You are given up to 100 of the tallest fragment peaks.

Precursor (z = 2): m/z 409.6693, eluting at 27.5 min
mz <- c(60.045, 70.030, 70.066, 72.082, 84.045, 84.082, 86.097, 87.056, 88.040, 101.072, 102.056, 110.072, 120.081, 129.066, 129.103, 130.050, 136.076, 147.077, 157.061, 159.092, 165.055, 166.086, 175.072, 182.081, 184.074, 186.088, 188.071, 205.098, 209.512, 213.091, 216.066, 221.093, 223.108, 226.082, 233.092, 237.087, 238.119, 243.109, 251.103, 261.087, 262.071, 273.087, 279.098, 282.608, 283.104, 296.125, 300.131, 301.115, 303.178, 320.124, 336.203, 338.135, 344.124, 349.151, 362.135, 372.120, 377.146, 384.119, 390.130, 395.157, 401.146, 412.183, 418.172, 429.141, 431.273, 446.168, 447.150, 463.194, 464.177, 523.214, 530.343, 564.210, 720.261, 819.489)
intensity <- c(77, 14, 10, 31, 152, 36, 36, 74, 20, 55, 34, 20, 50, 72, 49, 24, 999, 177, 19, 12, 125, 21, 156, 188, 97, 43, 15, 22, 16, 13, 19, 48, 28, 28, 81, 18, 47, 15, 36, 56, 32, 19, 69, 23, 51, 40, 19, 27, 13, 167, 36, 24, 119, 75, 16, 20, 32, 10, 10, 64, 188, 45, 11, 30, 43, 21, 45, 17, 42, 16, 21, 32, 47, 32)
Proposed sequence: SSYGQNY (prob. 80%)
Neutral mass: 817.324 Da
Peaks accounted for: 60.045 (a1), 84.045 (imm(Q-17)), 87.056 (imm(N)), 101.072 (imm(Q)), 136.076 (imm(Y)), 147.077 (a2), 157.061 (b2-18), 175.072 (b2), 182.081 (y1), 186.088 (internal-GQ), 221.093 (internal-YG), 223.108 (internal-SY-28), 233.092 (internal-SY-18), 243.109 (internal-QN), 251.103 (internal-SY), 279.098 (y2-17), 296.125 (y2), 300.131 (internal-GQN), 320.124 (b3-18), 338.135 (b3), 349.151 (internal-YGQ), 377.146 (b4-18), 395.157 (b4), 463.194 (y4-18), 464.177 (y4-17), 523.214 (b5)

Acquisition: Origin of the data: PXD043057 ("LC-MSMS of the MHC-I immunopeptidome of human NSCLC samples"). Organism of origin: Homo sapiens. Keep in mind that nobody digested this sample with a protease before measuring it. Instrument used: orbitrap.